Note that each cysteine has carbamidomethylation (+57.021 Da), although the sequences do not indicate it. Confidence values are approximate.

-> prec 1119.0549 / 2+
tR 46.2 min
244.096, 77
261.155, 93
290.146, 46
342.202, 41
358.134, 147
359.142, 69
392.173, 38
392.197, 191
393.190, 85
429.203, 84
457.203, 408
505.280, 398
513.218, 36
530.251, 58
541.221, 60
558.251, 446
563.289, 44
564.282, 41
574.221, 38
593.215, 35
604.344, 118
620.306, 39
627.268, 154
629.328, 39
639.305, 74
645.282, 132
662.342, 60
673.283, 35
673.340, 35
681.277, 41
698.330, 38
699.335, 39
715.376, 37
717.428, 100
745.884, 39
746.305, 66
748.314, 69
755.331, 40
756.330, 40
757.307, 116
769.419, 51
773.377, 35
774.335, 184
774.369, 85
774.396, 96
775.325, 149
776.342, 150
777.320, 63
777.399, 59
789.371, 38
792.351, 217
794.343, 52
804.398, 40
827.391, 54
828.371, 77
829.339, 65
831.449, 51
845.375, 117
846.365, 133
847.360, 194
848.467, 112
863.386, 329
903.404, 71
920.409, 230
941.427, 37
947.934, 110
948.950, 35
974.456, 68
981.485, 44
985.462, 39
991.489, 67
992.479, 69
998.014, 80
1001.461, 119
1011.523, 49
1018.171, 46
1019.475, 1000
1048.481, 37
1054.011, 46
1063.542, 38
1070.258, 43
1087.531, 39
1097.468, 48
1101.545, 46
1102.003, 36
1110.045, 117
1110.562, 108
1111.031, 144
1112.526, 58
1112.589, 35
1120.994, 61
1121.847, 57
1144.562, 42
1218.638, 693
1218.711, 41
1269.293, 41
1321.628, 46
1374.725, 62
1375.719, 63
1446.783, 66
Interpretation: NENVTSFAGVPSWMLVLMNK
Probability correct: 0.99
Formula: C100H157N25O29S2 | Calculated monoisotopic mass: 2236.1020 Da | Precursor error: -3.0 ppm | Cleavages seen: 14 of 19 | Order taken from the database: N1-N3, P11-W13, N19-K20
Marked peaks: y2 (261.16), y3 (392.20), y4 (505.28), y5 (604.34), y6 (717.43), y7 (848.47), y10 (1218.64), y12 (1374.73), b3 (358.13), b4 (457.20), b5 (558.25), b6 (645.28), b7 (792.35), b8 (863.39), b9 (920.41), b10 (1019.48), y7-NH3 (831.45), b5-NH3 (541.22), b6-H2O (627.27), b7-H2O (774.34), b7-NH3 (775.33), b8-H2O (845.38), b8-NH3 (846.37), b10-H2O (1001.46), p-H2O++ (1110.05), y12 iso1 (1375.72)

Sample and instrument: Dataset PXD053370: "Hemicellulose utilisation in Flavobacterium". The specimen is from Flavobacterium sp. F52. Sample conditions: strain: DSM2064 (UW101); material: whole cells; medium: minimal A medium with xyloglucan. The peptides result from digestion with trypsin. The experiment used Orbitrap Fusion as its mass spectrometer.